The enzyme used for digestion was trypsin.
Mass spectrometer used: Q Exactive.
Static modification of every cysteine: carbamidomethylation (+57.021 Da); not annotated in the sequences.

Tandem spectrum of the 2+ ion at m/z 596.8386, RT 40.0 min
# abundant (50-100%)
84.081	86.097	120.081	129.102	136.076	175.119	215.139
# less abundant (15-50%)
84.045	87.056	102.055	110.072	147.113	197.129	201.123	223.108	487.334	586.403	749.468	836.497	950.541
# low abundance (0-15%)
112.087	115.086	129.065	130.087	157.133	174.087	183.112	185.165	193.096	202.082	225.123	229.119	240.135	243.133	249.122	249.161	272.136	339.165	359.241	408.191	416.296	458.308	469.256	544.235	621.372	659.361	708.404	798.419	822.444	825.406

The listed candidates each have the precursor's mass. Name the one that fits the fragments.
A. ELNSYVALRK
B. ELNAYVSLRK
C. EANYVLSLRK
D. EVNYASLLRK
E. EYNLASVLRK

A
Ion types: b and y; matched: 8 for A, 5 for B, 2 for C, 3 for D and 2 for E.

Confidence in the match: 0.99
Fragment ions:
  86.097 imm(L/I)
  84.081 imm(K-NH3)
  129.102 y1-H2O
  215.139 a2
  136.076 imm(Y)
  586.403 y5
  487.334 y4
  950.541 y8
  84.045 imm(E-H2O)
  836.497 y7
  102.055 a1
  749.468 y6
  147.113 y1
  87.056 imm(N)
  225.123 b2-H2O
  243.133 b2
  339.165 b3-H2O
  130.087 y1-NH3
  202.082 int(NS)
  112.087 imm(R-NH3)
  416.296 y3
  174.087 int(NS-CO)